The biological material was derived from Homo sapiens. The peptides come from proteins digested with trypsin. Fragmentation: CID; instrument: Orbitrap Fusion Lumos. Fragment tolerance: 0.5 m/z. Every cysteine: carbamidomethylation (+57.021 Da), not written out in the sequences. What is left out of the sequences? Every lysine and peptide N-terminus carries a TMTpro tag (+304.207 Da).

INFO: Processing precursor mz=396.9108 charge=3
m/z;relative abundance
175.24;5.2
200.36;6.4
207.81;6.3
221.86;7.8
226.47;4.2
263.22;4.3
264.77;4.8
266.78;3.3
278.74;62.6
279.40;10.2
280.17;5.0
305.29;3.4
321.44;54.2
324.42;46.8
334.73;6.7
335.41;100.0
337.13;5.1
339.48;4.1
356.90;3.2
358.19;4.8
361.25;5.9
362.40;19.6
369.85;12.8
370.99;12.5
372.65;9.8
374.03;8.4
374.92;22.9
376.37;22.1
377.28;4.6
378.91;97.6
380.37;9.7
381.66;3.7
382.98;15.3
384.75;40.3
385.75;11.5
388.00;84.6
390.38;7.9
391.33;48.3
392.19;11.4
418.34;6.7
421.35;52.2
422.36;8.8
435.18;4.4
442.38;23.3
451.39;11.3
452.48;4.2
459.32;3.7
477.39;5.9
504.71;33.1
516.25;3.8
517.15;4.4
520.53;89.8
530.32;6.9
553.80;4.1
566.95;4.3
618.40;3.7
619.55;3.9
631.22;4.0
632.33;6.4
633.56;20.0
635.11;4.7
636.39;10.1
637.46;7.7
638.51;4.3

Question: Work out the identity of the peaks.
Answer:
175.24	y1 +R
421.35	y3 +VF
520.53	y4 +V
633.56	y5 +L
442.38	b1 +H
278.74	b2 2+ +N
335.41	b3 2+ +L
384.75	b4 2+ +V
391.33	parent-H2O 3+
422.36	y3 13C

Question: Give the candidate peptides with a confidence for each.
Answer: HNLVVFR
Chance of being right: 0.85
Close rivals: none of these (confidence 0.15)

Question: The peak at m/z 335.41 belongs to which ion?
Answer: Ion b3 2+ is the peak at m/z 335.41: the first 3 residues (HNL), charge 2+.

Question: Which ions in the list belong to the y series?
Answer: y1, y3, y4 and y5.

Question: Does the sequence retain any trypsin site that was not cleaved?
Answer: No missed cleavages.

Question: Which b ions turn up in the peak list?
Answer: b1, b2, b3 and b4.